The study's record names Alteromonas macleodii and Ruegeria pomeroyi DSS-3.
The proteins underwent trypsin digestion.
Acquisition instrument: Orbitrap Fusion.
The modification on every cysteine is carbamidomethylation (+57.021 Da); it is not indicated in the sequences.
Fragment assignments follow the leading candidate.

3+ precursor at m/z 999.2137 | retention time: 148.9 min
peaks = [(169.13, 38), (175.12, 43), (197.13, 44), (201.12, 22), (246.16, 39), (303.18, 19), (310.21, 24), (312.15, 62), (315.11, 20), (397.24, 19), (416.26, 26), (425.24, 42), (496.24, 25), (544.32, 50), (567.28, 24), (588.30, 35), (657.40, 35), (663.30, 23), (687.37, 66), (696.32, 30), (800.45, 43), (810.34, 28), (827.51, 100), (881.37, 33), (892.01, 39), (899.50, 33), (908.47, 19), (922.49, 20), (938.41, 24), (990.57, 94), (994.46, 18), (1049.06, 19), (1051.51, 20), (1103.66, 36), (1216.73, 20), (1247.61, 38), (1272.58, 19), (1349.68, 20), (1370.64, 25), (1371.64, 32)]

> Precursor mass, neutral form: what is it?
2994.619 Da = 3 × (m/z − 1.00728).

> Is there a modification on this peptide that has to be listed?
No, nothing to report.

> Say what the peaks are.
175.12: y1, 303.18: y2, 416.26: y3, 544.32: y4, 657.40: y5, 827.51: y7, 990.57: y8, 1103.66: y9, 1216.73: y10, 892.01: y16^2+, 1049.06: y19^2+, 310.21: b3, 800.45: b7, 169.13: internal VP-28, 197.13: internal VP, 312.15: internal PVD, 315.11: internal PGC, 425.24: internal PVDI, 496.24: internal PPTAE, 567.28: internal PPTAEA, 588.30: internal PVDIY, 687.37: internal PVDIYV

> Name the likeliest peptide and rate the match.
IVPVDIYVPGCPPTAEALLYGLLQLQR
Reliability: almost certain, 98%

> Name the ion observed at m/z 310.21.
mz=310.21; ion=b3; description=the first 3 residues (IVP), charge 1+

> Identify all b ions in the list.
b3 and b7.

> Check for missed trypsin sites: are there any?
None present.

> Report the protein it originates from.
NADH-quinone oxidoreductase subunit B (nuoB, Q5LPR4, Ruegeria pomeroyi), residues 141 to 167.